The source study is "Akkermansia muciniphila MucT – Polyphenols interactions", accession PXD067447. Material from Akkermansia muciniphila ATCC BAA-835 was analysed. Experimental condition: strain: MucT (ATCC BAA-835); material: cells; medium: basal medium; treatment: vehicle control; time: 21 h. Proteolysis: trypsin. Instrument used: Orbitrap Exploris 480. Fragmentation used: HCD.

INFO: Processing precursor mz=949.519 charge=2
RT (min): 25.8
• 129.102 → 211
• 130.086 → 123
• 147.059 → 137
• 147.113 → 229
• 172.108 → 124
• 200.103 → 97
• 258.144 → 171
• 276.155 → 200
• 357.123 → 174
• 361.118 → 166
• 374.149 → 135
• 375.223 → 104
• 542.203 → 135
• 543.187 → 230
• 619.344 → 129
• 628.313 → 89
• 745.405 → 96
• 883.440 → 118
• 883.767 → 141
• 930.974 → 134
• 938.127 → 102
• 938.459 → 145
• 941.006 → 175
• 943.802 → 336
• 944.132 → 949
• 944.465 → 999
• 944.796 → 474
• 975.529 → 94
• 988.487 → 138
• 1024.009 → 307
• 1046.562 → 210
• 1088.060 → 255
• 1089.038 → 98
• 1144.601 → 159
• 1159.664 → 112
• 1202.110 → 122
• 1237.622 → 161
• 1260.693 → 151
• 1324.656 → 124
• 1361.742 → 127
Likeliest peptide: QLAC(+71.04)NAGREGALIVANVK [30%]
Neutral mass: 1897.023 Da
Ion assignments: y1+ at 147.113, y1-H2O+ at 129.102, p-NH3++ at 941.006, b12-H2O+ at 1237.622, y1-NH3+ at 130.086, b12++ at 628.313